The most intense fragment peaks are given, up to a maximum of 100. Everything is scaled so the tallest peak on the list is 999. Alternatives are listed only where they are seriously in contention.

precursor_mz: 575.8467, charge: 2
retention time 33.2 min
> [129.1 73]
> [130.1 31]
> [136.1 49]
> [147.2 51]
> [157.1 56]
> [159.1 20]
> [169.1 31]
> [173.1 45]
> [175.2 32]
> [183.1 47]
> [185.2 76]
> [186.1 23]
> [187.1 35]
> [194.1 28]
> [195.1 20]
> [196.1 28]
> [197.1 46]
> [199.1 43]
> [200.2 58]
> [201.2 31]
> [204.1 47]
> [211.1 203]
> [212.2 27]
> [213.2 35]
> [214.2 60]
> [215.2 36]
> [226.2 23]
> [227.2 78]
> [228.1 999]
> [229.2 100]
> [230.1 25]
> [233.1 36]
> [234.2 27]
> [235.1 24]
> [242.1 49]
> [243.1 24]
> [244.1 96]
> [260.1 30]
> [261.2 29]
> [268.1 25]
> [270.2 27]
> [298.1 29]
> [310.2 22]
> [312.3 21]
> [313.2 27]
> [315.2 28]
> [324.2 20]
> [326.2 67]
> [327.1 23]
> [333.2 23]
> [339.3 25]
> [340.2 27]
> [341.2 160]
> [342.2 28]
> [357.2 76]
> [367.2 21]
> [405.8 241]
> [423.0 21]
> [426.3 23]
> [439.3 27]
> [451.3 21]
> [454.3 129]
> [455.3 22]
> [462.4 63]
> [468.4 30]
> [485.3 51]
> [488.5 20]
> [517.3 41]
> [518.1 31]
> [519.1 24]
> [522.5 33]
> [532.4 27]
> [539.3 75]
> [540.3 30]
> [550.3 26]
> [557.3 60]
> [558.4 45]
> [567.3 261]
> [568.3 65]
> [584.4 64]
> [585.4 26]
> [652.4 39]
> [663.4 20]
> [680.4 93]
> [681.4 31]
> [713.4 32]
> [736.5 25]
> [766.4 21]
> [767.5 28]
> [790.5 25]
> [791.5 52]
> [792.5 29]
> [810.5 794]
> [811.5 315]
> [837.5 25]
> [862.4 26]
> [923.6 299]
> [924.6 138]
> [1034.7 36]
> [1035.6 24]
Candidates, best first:
- VQLPEVQLPK, probability 0.99
PTMs: none
Error: +2.7 ppm
Share of listed intensity explained: 56%
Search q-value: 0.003
Taxon: Mus musculus
Specificity: one end was not made by the enzyme
Ion assignments: 147.2 y1, 244.1 y2, 357.2 y3, 485.3 y4, 584.4 y5, 713.4 y6, 810.5 y7, 405.8 y7²⁺, 923.6 y8, 228.1 b2, 341.2 b3, 129.1 y1-H2O, 226.2 y2-H2O, 227.2 y2-NH3, 340.2 y3-NH3, 211.1 b2-NH3, 324.2 b3-NH3, 550.3 b5-NH3, 200.2 a2, 313.2 a3, 585.4 y5 13C, 811.5 y7 13C, 924.6 y8 13C

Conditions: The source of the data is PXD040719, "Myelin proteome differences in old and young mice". The sample derives from Mus musculus. Recorded for this sample: strain: C57BL/6J; material: sciatic nerve myelin fraction (pooled nerves); extract: myelin isolated by sucrose gradient ultracentrifugation. Digestion was done with trypsin. Measured on Orbitrap Fusion Lumos (HCD). Fragment tolerance: 0.5 m/z.